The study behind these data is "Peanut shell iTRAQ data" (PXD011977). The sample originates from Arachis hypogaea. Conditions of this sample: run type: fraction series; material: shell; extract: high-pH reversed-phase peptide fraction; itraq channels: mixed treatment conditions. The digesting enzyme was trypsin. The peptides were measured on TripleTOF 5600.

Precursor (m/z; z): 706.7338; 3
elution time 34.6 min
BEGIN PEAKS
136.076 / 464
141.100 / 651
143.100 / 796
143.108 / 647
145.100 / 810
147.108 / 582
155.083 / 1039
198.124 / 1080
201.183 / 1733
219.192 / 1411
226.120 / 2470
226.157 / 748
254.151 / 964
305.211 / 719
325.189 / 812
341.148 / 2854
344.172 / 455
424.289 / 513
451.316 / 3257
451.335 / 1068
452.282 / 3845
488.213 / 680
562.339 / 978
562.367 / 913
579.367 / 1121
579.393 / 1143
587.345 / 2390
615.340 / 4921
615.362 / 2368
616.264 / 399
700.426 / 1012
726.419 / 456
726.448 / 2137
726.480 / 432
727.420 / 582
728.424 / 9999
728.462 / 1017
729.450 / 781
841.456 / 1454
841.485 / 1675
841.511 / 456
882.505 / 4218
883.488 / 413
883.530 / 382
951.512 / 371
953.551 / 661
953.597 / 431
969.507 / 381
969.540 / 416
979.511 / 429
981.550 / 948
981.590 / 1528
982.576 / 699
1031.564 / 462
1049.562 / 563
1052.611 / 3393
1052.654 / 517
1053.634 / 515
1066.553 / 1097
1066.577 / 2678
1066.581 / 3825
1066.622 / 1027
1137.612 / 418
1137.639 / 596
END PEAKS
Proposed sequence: (+304.21)-FYLPGVAPQDFQK(+304.21) 0.99
Mods: an iTRAQ 8-plex tag on the N-terminus and an iTRAQ 8-plex tag on K13
Formula: C87[13C]14H152N22[15N]2O25
Backbone bonds with an ion: 11 of 12
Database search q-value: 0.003
Measured neutral mass: 2117.180 Da
Peptide ends: one end was not made by the enzyme
Assignments: 136.08 Imm-Y, 155.08 int PG, 198.12 int PQ-CO, 226.12 int PQ, 254.15 int PGV, 305.21 intact tag, 325.19 int PGVA, 341.15 int PQD, 424.29 a1, 451.32 y1, 452.28 b1, 488.21 int PQDF, 562.34 y2-NH3, 579.37 y2, 587.35 a2, 615.34 b2, 700.43 a3, 726.45 y3, 728.42 b3, 841.49 y4, 882.51 b5, 951.51 y5-H2O, 969.54 y5, 981.59 b6, 1049.56 y6-NH3, 1052.61 b7, 1066.58 y6, 1137.61 y7